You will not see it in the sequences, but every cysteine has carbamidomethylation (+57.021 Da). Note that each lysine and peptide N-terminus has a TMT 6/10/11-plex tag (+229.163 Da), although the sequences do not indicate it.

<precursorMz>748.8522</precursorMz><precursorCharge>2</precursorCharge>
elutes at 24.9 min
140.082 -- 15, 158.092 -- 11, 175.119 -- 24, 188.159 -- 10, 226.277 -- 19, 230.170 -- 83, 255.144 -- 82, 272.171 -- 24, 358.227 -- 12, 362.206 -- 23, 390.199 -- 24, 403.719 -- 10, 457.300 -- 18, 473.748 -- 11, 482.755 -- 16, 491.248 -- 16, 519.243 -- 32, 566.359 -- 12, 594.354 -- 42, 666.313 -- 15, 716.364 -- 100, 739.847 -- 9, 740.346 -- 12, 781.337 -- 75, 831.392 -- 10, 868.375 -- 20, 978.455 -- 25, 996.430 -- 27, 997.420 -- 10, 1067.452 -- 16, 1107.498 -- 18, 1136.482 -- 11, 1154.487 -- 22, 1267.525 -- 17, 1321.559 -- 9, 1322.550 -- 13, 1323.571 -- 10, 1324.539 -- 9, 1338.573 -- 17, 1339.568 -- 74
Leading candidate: CEFDSQASAPR
Est. probability: 99%
PTMs: only the fixed ones
Chemical formula: C59[13C]4H98N17[15N]O22S
Calculated monoisotopic mass: 1495.6928 Da
Mass error: -2.0 ppm
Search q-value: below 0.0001
Protein: DNA repair protein XRCC3 (XRCC3, O43542)
Protein positions: 221-231
Species: Homo sapiens
Residues the ladder does not order: none
Fragment assignments: 158.092 is y(1)-NH3; 175.119 is y(1); 230.170 is whole tag; 255.144 is y(2)-NH3; 272.171 is y(2); 362.206 is a(1); 390.199 is b(1); 491.248 is a(2); 519.243 is b(2); 666.313 is b(3); 716.364 is y(7); 739.847 is precursor-H2O 2+; 740.346 is precursor-NH3 2+; 781.337 is b(4); 831.392 is y(8); 868.375 is b(5); 978.455 is y(9); 996.430 is b(6); 1067.452 is b(7); 1107.498 is y(10); 1136.482 is b(8)-H2O; 1154.487 is b(8)

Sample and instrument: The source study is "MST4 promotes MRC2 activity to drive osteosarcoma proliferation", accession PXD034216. Species: Homo sapiens. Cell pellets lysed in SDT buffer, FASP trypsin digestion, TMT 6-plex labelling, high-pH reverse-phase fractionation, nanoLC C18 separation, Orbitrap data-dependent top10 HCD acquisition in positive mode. Sample details: strain: SaOS-2; material: osteosarcoma cells; tmt mix: MST4 overexpression and empty vector control, three replicates each. The digesting enzyme was trypsin. Instrument: Orbitrap Fusion (fragmentation by HCD).